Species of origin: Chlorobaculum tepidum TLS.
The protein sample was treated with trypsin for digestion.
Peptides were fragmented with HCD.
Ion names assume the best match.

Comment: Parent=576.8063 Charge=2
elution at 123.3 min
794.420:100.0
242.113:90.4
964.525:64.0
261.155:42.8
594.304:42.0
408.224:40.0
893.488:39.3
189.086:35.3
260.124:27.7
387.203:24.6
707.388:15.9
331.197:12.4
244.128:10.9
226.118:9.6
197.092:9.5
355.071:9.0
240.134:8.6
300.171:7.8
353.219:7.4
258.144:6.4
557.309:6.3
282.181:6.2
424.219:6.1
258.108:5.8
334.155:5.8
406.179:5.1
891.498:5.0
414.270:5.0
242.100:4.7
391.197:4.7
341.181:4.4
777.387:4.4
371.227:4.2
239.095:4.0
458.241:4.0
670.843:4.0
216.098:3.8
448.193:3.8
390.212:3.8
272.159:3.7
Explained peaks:
261.155 → y2 +NK
408.224 → y3 +F
594.304 → y4 +W
707.388 → y5 +L
794.420 → y6 +S
893.488 → y7 +V
964.525 → y8 +A
189.086 → b2 +ST
260.124 → b3 +A
244.128 → y2-NH3
390.212 → y3-H2O
391.197 → y3-NH3
777.387 → y6-NH3
242.113 → b3-H2O
341.181 → b4-H2O
240.134 → internal-AVS-H2O
258.144 → internal-AVS
272.159 → internal-TAV
300.171 → internal-LW
334.155 → internal-WF
371.227 → internal-AVSL
387.203 → internal-SLW
Call: STAVSLWFNK, 0.99
Mods: none; Monoisotopic mass: 1151.5975 Da; Error: +0.5 ppm; Share of listed intensity explained: 84%; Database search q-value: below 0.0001; Species: Chlorobaculum tepidum; Measured neutral mass: 1151.598 Da